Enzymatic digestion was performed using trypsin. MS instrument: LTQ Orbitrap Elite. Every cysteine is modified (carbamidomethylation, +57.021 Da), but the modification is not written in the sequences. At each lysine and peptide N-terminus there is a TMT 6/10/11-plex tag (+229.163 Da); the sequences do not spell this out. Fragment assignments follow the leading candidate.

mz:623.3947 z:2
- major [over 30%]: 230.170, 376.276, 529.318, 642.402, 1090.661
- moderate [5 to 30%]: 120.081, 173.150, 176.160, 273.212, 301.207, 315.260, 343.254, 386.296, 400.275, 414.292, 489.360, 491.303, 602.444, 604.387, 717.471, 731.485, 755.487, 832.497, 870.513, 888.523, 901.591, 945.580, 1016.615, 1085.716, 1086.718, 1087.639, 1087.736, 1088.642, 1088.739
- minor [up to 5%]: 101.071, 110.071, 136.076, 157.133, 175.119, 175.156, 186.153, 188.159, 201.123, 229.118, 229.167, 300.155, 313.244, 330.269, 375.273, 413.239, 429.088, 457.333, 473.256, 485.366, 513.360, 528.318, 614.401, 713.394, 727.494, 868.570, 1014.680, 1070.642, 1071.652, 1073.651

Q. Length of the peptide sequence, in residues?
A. Residues: 7.

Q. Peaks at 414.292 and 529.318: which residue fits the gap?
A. The gap comes to 115.026. The residue that fits is aspartate (D), residue mass 115.027.

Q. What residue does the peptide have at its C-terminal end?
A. K, that is, lysine.

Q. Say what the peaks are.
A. 376.276: y1 +K | 491.303: y2 +D | 604.387: y3 +L | 717.471: y4 +L | 832.497: y5 +D | 945.580: y6 +L | 301.207: b1 +A | 414.292: b2 +L | 529.318: b3 +D | 642.402: b4 +L | 755.487: b5 +L | 870.513: b6 +D | 273.212: a1 | 386.296: a2 | 727.494: a5 | 201.123: internal LD-CO | 229.118: internal LD | 230.170: whole tag

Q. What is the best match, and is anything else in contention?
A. ALDLLDK, 90% or ALDLIDK, 5%
These differ only by I and L, which have the same mass.

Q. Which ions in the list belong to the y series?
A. y1, y2, y3, y4, y5 and y6.

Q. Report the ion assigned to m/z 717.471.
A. You are looking at y4 at m/z 717.471, which corresponds to the last 4 residues (LLDK), charge 1+.

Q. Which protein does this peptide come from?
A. Mitogen-activated protein kinase 1 (Mapk1, P63086), residues 284 to 290 (shared; other genes: 2).

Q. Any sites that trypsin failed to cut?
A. The peptide contains none.